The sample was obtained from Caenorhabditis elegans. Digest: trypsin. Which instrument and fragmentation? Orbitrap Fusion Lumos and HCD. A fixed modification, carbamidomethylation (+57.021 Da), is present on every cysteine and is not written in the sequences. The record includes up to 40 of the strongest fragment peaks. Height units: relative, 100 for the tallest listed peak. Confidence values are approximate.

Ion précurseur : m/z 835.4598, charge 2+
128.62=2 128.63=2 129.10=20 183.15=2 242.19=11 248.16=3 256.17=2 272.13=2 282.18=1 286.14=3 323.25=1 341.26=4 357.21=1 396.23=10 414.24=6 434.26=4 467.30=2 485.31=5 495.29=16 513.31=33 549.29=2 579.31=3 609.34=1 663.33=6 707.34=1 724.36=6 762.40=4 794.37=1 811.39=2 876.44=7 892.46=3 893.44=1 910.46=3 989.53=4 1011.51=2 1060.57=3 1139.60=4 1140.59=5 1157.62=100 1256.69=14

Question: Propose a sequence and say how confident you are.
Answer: GDLKVPAINVNDSVTK
Match probability: 99%

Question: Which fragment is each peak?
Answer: {"129.10": "y_1-H2O", "242.19": "internal-LK", "248.16": "y_2", "282.18": "internal-PAI", "286.14": "b_3", "341.26": "internal-LKV", "357.21": "internal-DLK", "396.23": "b_4-H2O", "414.24": "b_4", "434.26": "y_4", "485.31": "a_5", "495.29": "b_5-H2O", "513.31": "b_5", "549.29": "y_5", "579.31": "y_11++", "609.34": "internal-PAINVN", "663.33": "y_6", "762.40": "y_7", "876.44": "y_8", "989.53": "y_9", "1060.57": "y_10", "1139.60": "y_11-H2O", "1140.59": "y_11-NH3", "1157.62": "y_11", "1256.69": "y_12"}

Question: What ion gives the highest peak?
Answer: m/z 1157.62 is due to y_11, that is, the last 11 residues (PAINVNDSVTK), charge 1+.

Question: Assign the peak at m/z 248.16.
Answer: The annotation at m/z 248.16 is y_2, which stands for the last 2 residues (TK), charge 1+.

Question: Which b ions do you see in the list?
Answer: b3, b4 and b5.